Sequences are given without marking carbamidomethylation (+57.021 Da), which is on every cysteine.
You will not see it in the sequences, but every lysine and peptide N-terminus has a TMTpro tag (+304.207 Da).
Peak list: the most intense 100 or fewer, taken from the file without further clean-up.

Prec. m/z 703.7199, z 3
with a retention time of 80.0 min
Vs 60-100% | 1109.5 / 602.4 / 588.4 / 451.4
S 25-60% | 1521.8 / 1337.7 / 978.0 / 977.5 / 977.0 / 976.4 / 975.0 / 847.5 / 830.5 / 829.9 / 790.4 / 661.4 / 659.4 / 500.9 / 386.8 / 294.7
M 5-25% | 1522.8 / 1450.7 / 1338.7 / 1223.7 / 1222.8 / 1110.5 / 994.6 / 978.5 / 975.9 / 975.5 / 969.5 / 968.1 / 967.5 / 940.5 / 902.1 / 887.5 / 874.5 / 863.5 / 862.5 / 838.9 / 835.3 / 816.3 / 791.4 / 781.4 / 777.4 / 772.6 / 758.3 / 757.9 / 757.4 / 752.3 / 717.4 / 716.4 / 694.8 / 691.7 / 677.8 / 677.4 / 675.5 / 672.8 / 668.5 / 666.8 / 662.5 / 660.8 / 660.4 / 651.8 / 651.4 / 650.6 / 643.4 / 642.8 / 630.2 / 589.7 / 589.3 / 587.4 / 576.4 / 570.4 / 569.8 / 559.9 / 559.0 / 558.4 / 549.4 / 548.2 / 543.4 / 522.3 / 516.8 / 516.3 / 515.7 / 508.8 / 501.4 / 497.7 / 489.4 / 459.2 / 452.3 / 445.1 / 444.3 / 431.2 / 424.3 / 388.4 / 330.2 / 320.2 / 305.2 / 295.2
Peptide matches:
1. GGELEGFDIDLAHK, probability 99%
Modified residues: only the fixed ones
Chemical formula: C82[13C]14H151N19[15N]4O29
Mass error: -1.0 ppm
Intensity explained: 48%
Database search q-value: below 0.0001
Taxon: Streptomyces formicae
Observed mass: 2108.138 Da
Residues whose order the peaks leave open: G2-E3
Fragment annotation: 451.4 -> y1, 588.4 -> y2, 294.7 -> y2²⁺, 659.4 -> y3, 330.2 -> y3²⁺, 772.6 -> y4, 386.8 -> y4²⁺, 887.5 -> y5, 444.3 -> y5²⁺, 500.9 -> y6²⁺, 558.4 -> y7²⁺, 781.4 -> y11²⁺, 874.5 -> y13²⁺, 548.2 -> b3, 661.4 -> b4, 790.4 -> b5, 847.5 -> b6, 994.6 -> b7, 497.7 -> b7²⁺, 1109.5 -> b8, 1222.8 -> b9, 1337.7 -> b10, 1450.7 -> b11, 1521.8 -> b12, 829.9 -> b13²⁺, 570.4 -> y2-H2O, 643.4 -> b4-H2O, 452.3 -> y1 M+1, 589.3 -> y2 M+1, 662.5 -> b4 M+1, 791.4 -> b5 M+1, 1110.5 -> b8 M+1, 1338.7 -> b10 M+1, 1522.8 -> b12 M+1

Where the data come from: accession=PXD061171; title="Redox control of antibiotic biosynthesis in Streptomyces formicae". The sample derives from Streptomyces formicae. The sample: material: whole-cell biomass; medium: SFM agar; time: 5 days growth. Proteolysis was carried out with trypsin. The measurements used Orbitrap Eclipse as the mass spectrometer and CID for fragmentation. Low-resolution MS/MS; allow 0.5 m/z on fragment masses.